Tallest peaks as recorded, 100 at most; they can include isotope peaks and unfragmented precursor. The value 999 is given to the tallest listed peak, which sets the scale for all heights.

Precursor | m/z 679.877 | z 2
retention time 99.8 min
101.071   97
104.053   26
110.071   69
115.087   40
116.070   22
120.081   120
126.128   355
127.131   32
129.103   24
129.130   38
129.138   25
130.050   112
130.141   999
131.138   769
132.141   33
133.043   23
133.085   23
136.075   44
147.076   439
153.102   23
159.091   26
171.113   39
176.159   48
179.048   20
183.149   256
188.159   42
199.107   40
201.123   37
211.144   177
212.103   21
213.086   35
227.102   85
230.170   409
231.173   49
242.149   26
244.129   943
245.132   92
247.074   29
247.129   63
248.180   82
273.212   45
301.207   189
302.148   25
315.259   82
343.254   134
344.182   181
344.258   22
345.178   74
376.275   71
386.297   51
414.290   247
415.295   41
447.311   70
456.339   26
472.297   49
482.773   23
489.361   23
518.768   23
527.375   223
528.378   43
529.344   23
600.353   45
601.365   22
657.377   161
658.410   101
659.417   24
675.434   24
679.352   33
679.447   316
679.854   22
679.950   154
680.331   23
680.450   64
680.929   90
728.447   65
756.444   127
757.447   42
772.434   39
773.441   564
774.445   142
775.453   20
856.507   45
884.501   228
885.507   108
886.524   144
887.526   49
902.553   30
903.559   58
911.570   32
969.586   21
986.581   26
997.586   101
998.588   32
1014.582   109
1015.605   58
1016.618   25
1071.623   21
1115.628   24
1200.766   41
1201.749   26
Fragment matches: y1 147.076; y2 244.129; y3 345.178; b1 301.207; b2 414.290; b3 527.375; b4 658.410; b5 773.441; b6 886.524; b7 1014.582; b8 1115.628; y2-NH3 227.102; a1 273.212; a2 386.297; a7 986.581; internal TP-CO 171.113; internal TP 199.107; internal LQ 242.149; internal IM 245.132; internal MD 247.074; imm. Q 101.071; imm. M 104.053; tag ion 230.170; reporter ion 126.128; reporter ion 127.131; reporter ion 129.130; reporter ion 129.138; reporter ion 130.141; reporter ion 131.138; reporter ion isotope 132.141; tag ion isotope 231.173; b2 isotope 415.295; b3 isotope 528.378; b4 isotope 659.417; b5 isotope 774.445; b5 2nd isotope 775.453; b6 isotope 887.526
Rank 1: (tmt)-AIIMDLQTPQ - probable
Molecular formula: C57[13C]4H104N13[15N]O18S; Calculated monoisotopic mass: 1357.7478 Da; Matched intensity: 62%; Bonds covered: 9 of 9; Protein match: Prolactin-inducible protein homolog (PIP, F6V6R7); Taxon: Equus caballus; Precursor neutral mass: 1357.739 Da; Specificity: one end was not made by the enzyme; Residues the ladder does not order: none

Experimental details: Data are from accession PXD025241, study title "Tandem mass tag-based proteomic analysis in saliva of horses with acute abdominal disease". The specimen is from Equus caballus. The sample: material: saliva; mixed conditions: acute abdominal disease and healthy horses with pooled internal standard. The proteins were cleaved with trypsin. The instrument used was Q Exactive Plus.